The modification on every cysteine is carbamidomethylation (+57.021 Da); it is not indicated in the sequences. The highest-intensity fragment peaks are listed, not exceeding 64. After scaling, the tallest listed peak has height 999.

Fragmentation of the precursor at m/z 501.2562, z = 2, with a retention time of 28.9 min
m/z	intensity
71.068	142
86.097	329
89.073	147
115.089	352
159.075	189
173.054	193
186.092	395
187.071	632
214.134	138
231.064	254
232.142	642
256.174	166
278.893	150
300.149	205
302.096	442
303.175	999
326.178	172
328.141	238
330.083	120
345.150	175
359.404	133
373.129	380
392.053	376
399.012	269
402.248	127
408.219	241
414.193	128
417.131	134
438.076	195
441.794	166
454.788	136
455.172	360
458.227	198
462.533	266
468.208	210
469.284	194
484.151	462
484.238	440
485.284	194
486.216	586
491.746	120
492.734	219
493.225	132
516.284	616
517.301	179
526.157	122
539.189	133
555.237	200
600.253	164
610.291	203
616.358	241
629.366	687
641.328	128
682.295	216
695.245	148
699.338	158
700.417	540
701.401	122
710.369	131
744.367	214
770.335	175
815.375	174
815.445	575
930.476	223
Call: ADDALNVAGR, probability 0.90
Molecular formula: C40H68N14O16; Intensity explained: 49%; Taxon: Haloferax mediterranei; Order not shown by the fragments: G9-R10
Ion assignments:
86.097,L/I immonium
159.075,a2
187.071,b2
232.142,y2
302.096,b3
303.175,y3
373.129,b4
402.248,y4
408.219,y8²⁺
414.193,internal DALN
468.208,b5-H2O
486.216,b5
492.734,precursor-NH3²⁺
516.284,y5
600.253,b6
629.366,y6
682.295,b7-NH3
699.338,b7
700.417,y7
815.445,y8
930.476,y9

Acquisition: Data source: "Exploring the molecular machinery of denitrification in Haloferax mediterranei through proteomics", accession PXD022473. organism=Haloferax mediterranei ATCC 33500. The sample: strain: R-4 (ATCC 33500); material: membrane fraction (detergent micelles); genotype: wild type; treatment: anaerobic with 50 mM nitrate (denitrifying); time: 6 days anaerobic incubation; medium: 20% salt water with 0.5% yeast extract; extract: Triton X-100 solubilised membrane proteins; method: reversed-phase peptide LC, positive ESI QTOF, Auto MS/MS. For digestion, trypsin was used. The experiment used CID for fragmentation.